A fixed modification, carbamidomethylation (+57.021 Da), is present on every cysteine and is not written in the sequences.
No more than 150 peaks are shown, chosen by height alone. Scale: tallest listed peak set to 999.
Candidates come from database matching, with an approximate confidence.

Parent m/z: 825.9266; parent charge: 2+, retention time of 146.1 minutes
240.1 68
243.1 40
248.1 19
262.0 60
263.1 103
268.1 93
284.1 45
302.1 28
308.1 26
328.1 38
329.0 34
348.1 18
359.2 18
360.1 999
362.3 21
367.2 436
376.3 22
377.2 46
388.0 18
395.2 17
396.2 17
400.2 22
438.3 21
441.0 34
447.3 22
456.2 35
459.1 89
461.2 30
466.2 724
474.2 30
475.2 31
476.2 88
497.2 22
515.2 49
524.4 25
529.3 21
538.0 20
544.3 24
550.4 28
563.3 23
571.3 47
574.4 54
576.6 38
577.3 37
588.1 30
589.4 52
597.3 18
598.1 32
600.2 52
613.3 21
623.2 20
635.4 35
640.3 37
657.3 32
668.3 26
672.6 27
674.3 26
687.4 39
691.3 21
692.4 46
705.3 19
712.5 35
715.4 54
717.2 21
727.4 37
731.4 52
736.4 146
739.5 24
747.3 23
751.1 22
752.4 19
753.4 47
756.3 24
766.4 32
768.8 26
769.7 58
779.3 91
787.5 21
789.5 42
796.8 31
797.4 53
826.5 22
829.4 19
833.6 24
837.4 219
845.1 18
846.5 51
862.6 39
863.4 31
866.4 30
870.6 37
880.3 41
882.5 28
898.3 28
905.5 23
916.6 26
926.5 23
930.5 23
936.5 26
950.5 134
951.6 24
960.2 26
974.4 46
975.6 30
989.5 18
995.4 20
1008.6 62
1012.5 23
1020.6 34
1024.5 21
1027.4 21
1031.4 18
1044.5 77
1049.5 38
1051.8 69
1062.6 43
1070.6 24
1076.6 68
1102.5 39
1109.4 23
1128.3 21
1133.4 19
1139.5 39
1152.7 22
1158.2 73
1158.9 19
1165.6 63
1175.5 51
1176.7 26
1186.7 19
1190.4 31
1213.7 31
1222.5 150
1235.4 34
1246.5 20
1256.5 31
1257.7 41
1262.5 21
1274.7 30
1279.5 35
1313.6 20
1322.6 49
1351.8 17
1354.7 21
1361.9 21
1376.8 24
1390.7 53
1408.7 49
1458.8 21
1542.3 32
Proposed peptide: IEENNTLTFIVDSR (prob. 0.99)
Modifications: none
Mass error: +7.6 ppm
Bonds covered: 9 of 13
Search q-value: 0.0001
From protein: 60S ribosomal protein L23a, putative (CGC20_20065, E9B8R9)
Residues: 79-92
Protein's organism: Leishmania donovani
Neutral mass: 1649.839 Da
Order not shown by the fragments: I1-E2, E3-N4, D12-R14
Assigned peaks:
b2	243.1
y3-NH3	360.1
y3	377.2
y4-NH3	459.1
y4	476.2
y5-H2O	571.3
y5	589.4
b5	600.2
y6	736.4
b7-NH3	797.4
y7	837.4
y8	950.5
y8 M+1	951.6
b9-H2O	1044.5
b9	1062.6
y10	1165.6
b11-NH3	1257.7
b11	1274.7
y12-H2O	1390.7
y12	1408.7
b13-H2O	1458.8

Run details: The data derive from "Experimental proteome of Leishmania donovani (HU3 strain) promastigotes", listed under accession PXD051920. Origin (species): Leishmania donovani. Conditions of this sample: strain: HU3; material: promastigote cells; time: mid-logarithmic growth phase; medium: RPMI with 10% fetal bovine serum and hemin. Enzyme used for proteolysis: trypsin. Source instrument: LTQ Orbitrap Velos. Expect fragment mass errors of up to 0.5 m/z.